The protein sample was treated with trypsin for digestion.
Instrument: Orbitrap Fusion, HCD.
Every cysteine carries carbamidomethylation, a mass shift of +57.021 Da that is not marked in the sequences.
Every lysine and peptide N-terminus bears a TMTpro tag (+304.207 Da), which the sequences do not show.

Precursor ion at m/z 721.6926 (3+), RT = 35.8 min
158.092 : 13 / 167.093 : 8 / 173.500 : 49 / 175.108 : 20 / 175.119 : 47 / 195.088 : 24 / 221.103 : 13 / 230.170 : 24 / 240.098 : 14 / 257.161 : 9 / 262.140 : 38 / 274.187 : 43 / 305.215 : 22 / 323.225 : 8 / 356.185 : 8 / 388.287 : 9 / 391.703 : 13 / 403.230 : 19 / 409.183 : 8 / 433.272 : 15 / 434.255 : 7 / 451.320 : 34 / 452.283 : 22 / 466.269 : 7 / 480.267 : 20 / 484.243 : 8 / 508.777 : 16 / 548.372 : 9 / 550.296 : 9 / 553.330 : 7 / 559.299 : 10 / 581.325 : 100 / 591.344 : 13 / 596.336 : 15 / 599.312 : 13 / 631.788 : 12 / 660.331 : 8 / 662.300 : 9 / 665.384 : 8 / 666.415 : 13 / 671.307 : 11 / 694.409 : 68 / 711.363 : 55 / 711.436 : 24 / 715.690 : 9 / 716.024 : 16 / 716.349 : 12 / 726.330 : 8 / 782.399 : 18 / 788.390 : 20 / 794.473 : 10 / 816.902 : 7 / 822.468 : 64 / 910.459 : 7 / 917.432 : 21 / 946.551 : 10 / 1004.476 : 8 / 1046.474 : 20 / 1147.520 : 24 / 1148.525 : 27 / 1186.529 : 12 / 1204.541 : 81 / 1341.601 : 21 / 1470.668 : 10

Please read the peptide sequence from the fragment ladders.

Neutral mass 2162.056 Da (precursor m/z 721.6926, 3+).

Reading the y ions from the C-terminus, with water plus a proton (19.018) as the start:
y1 175.119: +156.101 = R
y2 274.187: +99.068 = V
y3 403.230: +129.043 = E
y5 660.331: +257.101 = a gap consistent with A + W, or C(+57.02) + P, or E + Q
y6 788.390: +128.059 = Q
y7 917.432: +129.042 = E
y8 1046.474: +129.042 = E
y9 1147.520: +101.046 = T
y10 1204.541: +57.021 = G
y11 1341.601: +137.060 = H
MH+ minus the last y ion: 821.46 = a gap of unknown composition

b series (read from the N-terminus; start 1.007, a proton):
b1 452.283: +451.276 = F with the terminal +304.21
b2 581.325: +129.042 = E
b3 694.409: +113.084 = L/I
b4 822.468: +128.059 = Q

So far the sequence reads FELQHGTEEQ[gap 257.101]EVR, with masses in place of the unread parts. L = Leu or Ile.

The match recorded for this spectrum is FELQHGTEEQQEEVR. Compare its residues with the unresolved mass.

257.101 Da is QE, whose residues add up to 257.101.
The peptide's calculated mass is 2162.056 Da.

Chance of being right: 99%
Matched peaks: 175.119 -> y1 +R | 274.187 -> y2 +V | 403.230 -> y3 +E | 660.331 -> y5 +QE | 788.390 -> y6 +Q | 917.432 -> y7 +E | 1046.474 -> y8 +E | 1147.520 -> y9 +T | 1204.541 -> y10 +G | 1341.601 -> y11 +H | 671.307 -> y11^2 | 452.283 -> b1 +F | 581.325 -> b2 +E | 694.409 -> b3 +L | 822.468 -> b4 +Q | 480.267 -> b5^2 +H | 508.777 -> b6^2 +G | 559.299 -> b7^2 +T | 158.092 -> y1-NH3 | 257.161 -> y2-NH3 | 1186.529 -> y10-H2O | 662.300 -> y11-H2O^2 | 726.330 -> y12-H2O^2 | 550.296 -> b7-H2O^2 | 553.330 -> a2 | 666.415 -> a3 | 794.473 -> a4 | 715.690 -> precursor-H2O^3 | 716.024 -> precursor-NH3^3 | 167.093 -> int HG-CO | 195.088 -> int HG | 305.215 -> cleaved tag | 1148.525 -> y9+i